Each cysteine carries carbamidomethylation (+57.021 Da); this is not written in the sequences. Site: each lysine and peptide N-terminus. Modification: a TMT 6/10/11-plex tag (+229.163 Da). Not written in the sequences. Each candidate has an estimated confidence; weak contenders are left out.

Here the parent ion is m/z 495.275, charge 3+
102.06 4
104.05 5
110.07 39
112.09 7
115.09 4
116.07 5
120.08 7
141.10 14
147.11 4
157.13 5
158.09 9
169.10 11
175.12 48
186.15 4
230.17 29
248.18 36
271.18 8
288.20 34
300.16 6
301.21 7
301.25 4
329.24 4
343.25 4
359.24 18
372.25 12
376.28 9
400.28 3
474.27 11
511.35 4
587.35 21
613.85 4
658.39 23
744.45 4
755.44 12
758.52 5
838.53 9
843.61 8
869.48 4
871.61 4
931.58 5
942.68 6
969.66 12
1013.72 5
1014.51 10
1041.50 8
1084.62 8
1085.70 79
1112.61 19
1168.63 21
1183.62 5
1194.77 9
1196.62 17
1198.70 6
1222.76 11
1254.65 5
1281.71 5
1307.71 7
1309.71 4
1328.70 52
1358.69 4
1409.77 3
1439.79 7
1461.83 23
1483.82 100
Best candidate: AAITASMVAELR with a sodium ion in place of a proton (+21.982 Da) (unlocalised) - 25%
Annotation:
immonium M	104.05
immonium R-NH3	112.09
y1-NH3	158.09
y1	175.12
whole tag	230.17
y2-NH3	271.18
y2	288.20
b1	301.21
b2	372.25
b6	744.45
a10	1168.63
y11	1183.62
b10	1196.62
a11	1281.71
b11	1309.71
parent	1483.82

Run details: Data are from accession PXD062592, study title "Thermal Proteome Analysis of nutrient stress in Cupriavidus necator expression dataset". Taxon: Cupriavidus necator H16. Cleaved with trypsin. Note that the instrument was Q Exactive. Charge deconvolution was applied to those fragments whose charge was readable.